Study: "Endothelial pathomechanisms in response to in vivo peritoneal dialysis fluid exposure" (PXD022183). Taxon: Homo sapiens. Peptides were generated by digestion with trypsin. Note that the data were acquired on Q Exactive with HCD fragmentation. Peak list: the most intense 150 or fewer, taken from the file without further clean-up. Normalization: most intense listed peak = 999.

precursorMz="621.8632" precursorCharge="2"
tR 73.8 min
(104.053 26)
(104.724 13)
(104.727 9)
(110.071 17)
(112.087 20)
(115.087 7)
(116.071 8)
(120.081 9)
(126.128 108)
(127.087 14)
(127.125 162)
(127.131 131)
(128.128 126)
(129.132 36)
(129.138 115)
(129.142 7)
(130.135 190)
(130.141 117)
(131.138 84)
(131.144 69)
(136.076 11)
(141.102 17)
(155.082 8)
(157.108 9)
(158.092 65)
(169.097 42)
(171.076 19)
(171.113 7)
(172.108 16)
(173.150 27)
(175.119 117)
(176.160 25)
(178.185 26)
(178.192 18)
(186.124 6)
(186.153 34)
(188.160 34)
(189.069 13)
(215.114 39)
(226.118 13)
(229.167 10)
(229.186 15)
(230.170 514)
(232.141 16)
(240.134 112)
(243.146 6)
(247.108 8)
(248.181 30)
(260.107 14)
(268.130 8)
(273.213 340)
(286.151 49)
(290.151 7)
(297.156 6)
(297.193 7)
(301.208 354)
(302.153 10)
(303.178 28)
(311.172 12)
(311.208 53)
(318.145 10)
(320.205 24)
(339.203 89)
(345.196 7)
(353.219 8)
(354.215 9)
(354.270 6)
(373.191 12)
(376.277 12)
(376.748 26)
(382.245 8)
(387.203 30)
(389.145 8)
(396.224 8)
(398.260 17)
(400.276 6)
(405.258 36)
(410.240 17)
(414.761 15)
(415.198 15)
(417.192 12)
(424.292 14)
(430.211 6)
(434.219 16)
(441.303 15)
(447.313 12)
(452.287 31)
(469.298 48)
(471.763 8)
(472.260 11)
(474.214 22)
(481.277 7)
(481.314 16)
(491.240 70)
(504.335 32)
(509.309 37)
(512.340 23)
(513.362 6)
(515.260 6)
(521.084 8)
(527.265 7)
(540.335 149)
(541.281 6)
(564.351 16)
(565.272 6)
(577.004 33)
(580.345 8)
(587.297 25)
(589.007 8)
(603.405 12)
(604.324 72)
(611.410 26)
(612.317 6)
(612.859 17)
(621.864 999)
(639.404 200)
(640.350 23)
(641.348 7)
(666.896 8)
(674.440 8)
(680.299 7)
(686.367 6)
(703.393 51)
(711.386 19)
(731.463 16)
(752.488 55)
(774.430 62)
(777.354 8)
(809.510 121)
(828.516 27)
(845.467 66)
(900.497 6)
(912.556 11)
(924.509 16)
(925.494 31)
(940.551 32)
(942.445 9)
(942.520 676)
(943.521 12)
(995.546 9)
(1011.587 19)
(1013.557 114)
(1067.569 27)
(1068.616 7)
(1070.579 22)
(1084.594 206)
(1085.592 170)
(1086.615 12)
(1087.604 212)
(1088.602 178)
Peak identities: imm. M (104.053); imm. R-NH3 (112.087); tag reporter (126.128); tag reporter (127.125); tag reporter (127.131); tag reporter (128.128); tag reporter (129.132); tag reporter (129.138); tag reporter (129.142); tag reporter (130.135); tag reporter (130.141); tag reporter (131.138); tag reporter (131.144); internal-PA-CO (141.102); y(1)-H2O (157.108); y(1)-NH3 (158.092); internal-PA (169.097); internal-AV (171.113); y(1) (175.119); internal-GM (189.069); y(2)-NH3 (215.114); tag ion (230.170); y(2) (232.141); internal-PAA (240.134); internal-GMA (260.107); a(1) (273.213); y(3)-NH3 (286.151); b(1) (301.208); internal-LGM (302.153); y(3) (303.178); internal-PAAV (339.203); internal-LGMA (373.191); b(2) (398.260); y(4)-NH3 (417.192); y(4) (434.219); a(3) (441.303); internal-PAAVL (452.287); b(3) (469.298); y(10)++ (471.763); y(5)-NH3 (474.214); y(5) (491.240); internal-PAAVLG (509.309); a(4) (512.340); b(4) (540.335); y(6)-NH3 (587.297); y(6) (604.324); a(5) (611.410); parent-H2O++ (612.859); parent++ (621.864); b(5) (639.404); y(7)-NH3 (686.367); y(7) (703.393); b(6) (752.488); y(8) (774.430); b(7) (809.510); y(9) (845.467); a(8) (912.556); y(10)-NH3 (925.494); b(8) (940.551); y(10) (942.520); y(10) 13C (943.521); b(9) (1011.587); b(10) (1068.616)
Possible sequences: {"[TMT6plex]-APAAVLGMAGR": 0.99}
Theoretical neutral mass: 1241.7117 Da; Precursor mass error: +0.1 ppm; Explained intensity: 74%; Backbone bonds with an ion: 10 of 10; Protein: Perilipin-1 (PLIN1, O60240); Protein positions: 353-363; Species: Homo sapiens; Measured neutral mass: 1241.712 Da; Termini: one end was not made by the enzyme; Order not shown by the fragments: none